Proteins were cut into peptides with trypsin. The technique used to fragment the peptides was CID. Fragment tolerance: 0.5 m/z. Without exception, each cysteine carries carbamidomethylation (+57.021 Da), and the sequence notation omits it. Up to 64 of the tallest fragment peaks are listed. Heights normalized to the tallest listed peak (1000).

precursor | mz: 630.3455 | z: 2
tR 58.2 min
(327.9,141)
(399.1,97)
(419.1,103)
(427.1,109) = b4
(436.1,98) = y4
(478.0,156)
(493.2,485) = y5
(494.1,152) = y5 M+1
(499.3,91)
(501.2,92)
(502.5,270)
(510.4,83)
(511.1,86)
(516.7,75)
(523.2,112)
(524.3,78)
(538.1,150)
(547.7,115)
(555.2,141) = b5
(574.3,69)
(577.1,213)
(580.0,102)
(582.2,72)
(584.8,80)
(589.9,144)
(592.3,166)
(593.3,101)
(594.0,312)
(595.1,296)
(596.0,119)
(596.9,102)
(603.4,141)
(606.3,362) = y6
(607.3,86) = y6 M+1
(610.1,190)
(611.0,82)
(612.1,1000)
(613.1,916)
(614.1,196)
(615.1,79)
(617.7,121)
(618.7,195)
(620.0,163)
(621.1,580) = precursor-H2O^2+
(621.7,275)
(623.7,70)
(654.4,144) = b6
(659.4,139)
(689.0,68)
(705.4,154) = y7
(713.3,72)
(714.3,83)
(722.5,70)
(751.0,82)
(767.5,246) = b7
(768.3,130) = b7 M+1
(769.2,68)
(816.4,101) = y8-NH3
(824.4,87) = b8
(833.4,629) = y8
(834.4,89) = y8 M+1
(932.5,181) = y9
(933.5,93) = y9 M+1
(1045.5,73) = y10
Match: VDLVQVLGSDSK (prob. 99%)
Modified residues: none
Molecular formula: C54H94N14O20
Error: -0.3 ppm
Backbone bonds with an ion: 7 of 11
Neutral mass: 1258.676 Da
Residues whose order the peaks leave open: V1-D2, S9-K12